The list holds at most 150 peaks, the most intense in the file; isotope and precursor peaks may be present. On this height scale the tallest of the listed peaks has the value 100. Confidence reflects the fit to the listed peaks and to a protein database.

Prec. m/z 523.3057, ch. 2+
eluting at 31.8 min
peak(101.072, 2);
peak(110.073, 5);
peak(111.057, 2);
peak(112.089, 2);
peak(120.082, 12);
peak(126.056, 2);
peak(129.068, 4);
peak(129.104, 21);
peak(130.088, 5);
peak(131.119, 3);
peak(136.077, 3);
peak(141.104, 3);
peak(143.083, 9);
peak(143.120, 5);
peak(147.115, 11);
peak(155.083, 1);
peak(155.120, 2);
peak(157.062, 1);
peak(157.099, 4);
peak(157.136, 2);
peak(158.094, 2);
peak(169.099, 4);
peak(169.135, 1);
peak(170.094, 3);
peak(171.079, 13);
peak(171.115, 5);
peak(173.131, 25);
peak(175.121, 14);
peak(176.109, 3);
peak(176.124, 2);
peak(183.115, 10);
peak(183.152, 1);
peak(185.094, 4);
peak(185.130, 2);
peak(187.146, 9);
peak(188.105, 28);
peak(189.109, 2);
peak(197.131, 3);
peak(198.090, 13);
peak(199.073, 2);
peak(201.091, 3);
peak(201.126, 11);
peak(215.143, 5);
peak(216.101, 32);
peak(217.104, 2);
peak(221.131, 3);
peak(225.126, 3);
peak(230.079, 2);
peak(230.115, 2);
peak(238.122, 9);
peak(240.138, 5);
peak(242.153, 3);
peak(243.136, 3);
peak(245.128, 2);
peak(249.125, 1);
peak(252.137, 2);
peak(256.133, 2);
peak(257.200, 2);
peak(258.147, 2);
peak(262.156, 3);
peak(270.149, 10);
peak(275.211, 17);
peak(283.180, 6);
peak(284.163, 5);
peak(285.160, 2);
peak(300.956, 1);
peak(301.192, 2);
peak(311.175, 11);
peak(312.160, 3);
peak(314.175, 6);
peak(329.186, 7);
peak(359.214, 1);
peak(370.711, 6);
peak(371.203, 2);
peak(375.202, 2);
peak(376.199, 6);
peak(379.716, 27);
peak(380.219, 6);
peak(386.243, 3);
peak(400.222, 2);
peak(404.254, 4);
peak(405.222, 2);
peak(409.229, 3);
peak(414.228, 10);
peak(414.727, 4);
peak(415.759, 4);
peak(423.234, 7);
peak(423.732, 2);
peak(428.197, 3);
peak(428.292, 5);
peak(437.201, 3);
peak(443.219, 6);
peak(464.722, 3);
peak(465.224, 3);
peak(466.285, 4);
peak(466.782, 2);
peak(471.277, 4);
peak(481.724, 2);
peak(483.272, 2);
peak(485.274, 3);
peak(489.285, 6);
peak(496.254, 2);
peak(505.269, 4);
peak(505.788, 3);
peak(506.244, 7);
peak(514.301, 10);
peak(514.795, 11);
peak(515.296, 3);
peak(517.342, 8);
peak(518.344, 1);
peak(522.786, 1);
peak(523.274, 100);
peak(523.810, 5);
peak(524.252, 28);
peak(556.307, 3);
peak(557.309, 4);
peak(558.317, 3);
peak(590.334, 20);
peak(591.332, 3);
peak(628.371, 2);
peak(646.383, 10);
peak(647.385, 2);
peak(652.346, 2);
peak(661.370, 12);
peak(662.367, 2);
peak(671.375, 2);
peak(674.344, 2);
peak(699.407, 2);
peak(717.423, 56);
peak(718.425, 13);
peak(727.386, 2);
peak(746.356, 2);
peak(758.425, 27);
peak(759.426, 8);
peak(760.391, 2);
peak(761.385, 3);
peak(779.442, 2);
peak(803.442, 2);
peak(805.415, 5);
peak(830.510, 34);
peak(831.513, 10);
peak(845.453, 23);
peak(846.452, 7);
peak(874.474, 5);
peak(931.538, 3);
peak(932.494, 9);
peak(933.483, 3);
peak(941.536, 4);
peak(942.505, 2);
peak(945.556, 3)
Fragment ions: 147.115 y1, 275.211 y2, 404.254 y3, 517.342 y4, 646.383 y5, 717.423 y6, 359.214 y6++, 830.510 y7, 415.759 y7++, 466.285 y8++, 216.101 b2, 329.186 b3, 400.222 b4, 129.104 y1-H2O, 130.088 y1-NH3, 257.200 y2-H2O, 386.243 y3-H2O, 628.371 y5-H2O, 699.407 y6-H2O, 198.090 b2-H2O, 199.073 b2-NH3, 311.175 b3-H2O, 312.160 b3-NH3, 188.105 a2, 301.192 a3, 514.301 precursor-H2O++, 514.795 precursor-NH3++, 314.175 internal IAE, 443.219 internal AELE, 189.109 a2 isotope, 217.104 b2 isotope, 466.782 y8++ isotope, 515.296 precursor-NH3++ isotope, 518.344 y4 isotope, 647.385 y5 isotope, 718.425 y6 isotope, 831.513 y7 isotope
Candidate sequences:
- NTIAELEKK | 99%
Bond coverage: 8 of 8
Observed mass: 1044.597 Da
Stretches of unproven order: none
Likely interfering peptide: LSSPATLNSR/2 at m/z 523.29, with 175.121 y1, 201.126 b2, 262.156 y2, 376.199 y3, 489.285 y4, 590.334 y5, 661.370 y6, 758.425 y7, 845.453 y8, 932.494 y9

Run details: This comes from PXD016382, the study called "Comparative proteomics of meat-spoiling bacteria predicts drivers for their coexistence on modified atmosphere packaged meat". The protein sample was treated with trypsin for digestion. Acquisition details: instrument Q Exactive HF-X, fragmentation HCD.